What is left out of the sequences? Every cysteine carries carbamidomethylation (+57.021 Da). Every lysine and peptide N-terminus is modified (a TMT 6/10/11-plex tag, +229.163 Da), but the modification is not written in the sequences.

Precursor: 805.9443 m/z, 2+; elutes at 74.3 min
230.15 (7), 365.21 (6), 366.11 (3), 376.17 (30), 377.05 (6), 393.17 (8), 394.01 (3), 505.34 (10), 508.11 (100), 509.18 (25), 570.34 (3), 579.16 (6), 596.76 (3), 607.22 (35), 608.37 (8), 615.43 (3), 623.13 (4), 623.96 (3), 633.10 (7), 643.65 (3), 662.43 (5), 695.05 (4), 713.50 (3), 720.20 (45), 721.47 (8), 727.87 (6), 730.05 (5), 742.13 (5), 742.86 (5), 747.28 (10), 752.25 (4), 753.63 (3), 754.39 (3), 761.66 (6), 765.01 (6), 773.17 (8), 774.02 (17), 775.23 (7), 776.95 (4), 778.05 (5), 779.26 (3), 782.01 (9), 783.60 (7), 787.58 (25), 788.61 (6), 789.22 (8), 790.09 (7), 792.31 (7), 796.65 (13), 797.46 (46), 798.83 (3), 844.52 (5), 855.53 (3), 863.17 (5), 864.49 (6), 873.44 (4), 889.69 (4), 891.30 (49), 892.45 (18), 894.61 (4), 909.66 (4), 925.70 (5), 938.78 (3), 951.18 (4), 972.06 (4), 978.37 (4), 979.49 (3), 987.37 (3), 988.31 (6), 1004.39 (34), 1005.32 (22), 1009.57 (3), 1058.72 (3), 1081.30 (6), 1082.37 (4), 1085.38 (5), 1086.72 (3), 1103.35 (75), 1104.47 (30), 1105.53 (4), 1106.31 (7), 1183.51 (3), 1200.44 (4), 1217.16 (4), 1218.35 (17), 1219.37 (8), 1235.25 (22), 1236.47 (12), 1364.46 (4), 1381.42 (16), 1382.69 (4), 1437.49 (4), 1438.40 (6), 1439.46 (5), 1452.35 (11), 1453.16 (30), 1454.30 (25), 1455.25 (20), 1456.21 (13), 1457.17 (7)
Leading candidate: YDVLSGNQEK
Estimated probability: 0.99
Calculated mass: 1609.8717 Da
Precursor mass error: +1.4 ppm
Intensity explained: 51%
Backbone bonds with an ion: 8 of 9
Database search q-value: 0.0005
Observed mass: 1609.874 Da
Order not fixed by the main ion series: S5-G6
Fragment annotation:
376.17 y1+
377.05 y1+ M+1
393.17 b1+
505.34 y2+
508.11 b2+
509.18 b2+ M+1
579.16 a3+
607.22 b3+
608.37 b3+ M+1
720.20 b4+
747.28 y4+
789.22 b5-H2O+
796.65 parent-H2O++
891.30 y6+
892.45 y6+ M+1
978.37 b7+
979.49 b7+ M+1
987.37 y7-NH3+
1004.39 y7+
1005.32 y7+ M+1
1085.38 y8-H2O+
1103.35 y8+
1104.47 y8+ M+1
1200.44 y9-H2O+
1218.35 y9+ or b9-NH3+

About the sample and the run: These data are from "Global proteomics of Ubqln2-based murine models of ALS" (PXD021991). The study's record names Homo sapiens and Mus musculus. Urea lysis, reduction/alkylation, methanol-chloroform precipitation, LysC/trypsin digestion, TMT10-plex labelling, basic-pH reversed-phase fractionation (12 fractions), nanoLC C18 with SPS-MS3 on an Orbitrap Fusion. Sample details: material: hippocampus; tmt channels: Ubqln2 knockout and wild type littermates mixed; method: TMT10-plex SPS-MS3, Orbitrap Fusion; fraction: 6. enzyme=trypsin. Acquired with CID fragmentation. Expect fragment mass errors of up to 0.5 m/z.